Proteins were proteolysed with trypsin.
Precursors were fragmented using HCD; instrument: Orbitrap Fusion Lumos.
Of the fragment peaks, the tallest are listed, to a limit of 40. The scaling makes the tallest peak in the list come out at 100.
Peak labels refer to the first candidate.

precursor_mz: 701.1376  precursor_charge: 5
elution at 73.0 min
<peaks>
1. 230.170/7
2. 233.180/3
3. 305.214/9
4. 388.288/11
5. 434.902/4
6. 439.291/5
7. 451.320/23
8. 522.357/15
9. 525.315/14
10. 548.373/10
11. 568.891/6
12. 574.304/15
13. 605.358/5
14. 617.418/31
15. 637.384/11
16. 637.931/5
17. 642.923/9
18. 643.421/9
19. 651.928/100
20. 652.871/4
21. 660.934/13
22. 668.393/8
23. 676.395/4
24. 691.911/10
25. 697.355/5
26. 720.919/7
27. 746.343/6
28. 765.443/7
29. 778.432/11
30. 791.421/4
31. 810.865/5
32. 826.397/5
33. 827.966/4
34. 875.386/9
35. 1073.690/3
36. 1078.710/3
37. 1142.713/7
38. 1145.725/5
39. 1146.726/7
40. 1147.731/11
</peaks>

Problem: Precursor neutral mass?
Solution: 3500.652 Da = 5 × (m/z − 1.00728).

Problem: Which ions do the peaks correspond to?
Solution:
intact tag	305.214
b3-H3PO4++	439.291
y1	451.320
y2	522.357
b5-H3PO4++	525.315
b5++	574.304
internal DGK(tmtpro)	605.358
y3	637.384
internal DGK(tmtpro)A	676.395
y9++	720.919
b8-H3PO4++	746.343
y5	765.443
y10++	778.432
b9-H3PO4++	810.865
y11++	827.966
b10-H3PO4++	875.386

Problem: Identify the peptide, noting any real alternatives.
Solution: (tmtpro)-K(tmtpro)GT(ph)GDC(cam)S(ph)DEEVDGK(tmtpro)ADGADAK(tmtpro)
Certainty: 99%

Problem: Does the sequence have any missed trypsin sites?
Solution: 2; cleavage was missed after K1 and K14.

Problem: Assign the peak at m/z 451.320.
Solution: Assignment for m/z 451.320: y1, i.e. the last residue (K), charge 1+.